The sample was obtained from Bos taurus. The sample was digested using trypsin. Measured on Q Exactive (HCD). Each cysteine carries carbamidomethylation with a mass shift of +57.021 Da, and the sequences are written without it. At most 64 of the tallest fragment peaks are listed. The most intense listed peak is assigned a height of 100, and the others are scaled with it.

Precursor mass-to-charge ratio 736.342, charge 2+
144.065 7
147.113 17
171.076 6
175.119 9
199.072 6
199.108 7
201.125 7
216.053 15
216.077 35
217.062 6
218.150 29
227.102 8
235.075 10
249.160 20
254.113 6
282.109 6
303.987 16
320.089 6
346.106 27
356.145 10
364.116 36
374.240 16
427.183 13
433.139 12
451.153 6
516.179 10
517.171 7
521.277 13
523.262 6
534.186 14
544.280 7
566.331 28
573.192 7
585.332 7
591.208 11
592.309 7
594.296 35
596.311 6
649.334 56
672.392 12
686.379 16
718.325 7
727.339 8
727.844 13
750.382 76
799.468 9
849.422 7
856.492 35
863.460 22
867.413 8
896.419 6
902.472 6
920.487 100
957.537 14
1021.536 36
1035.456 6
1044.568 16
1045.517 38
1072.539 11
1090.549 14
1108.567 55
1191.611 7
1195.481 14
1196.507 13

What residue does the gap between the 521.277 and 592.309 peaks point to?
Peak-to-peak difference 71.032; matches alanine (A), residue mass 71.037.

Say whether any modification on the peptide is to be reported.
The answer is yes: oxidation on M3 and oxidation on M11.

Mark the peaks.
147.113 y(1) +K; 218.150 y(2) +A; 374.240 y(4) +GV; 521.277 y(5) +M[+15.9949]; 592.309 y(6) +A; 649.334 y(7) +G; 750.382 y(8) +T; 863.460 y(9) +L; 920.487 y(10) +G; 1021.536 y(11) +T; 1108.567 y(12) +S; 364.116 b(3) +DTM[+15.9949]; 451.153 b(4) +S; 201.125 y(2)-17; 585.332 y(7)-64; 686.379 y(8)-64; 799.468 y(9)-64; 856.492 y(10)-64; 902.472 y(10)-18; 957.537 y(11)-64; 1044.568 y(12)-64; 1090.549 y(12)-18; 1191.611 y(13)-64; 199.072 b(2)-18; 346.106 b(3)-18; 433.139 b(4)-18; 534.186 b(5)-18; 591.208 b(6)-18; 727.339 p-18^2; 217.062 internal M[+15.9949]S-18; 235.075 internal M[+15.9949]S; 727.844 p-18^2 isotope

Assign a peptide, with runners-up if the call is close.
DTM[+15.9949]STGLTGAM[+15.9949]GVAK
Reliability: 99%

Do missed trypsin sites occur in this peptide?
None were missed.

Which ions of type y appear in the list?
y1, y2, y4, y5, y6, y7, y8, y9, y10, y11 and y12.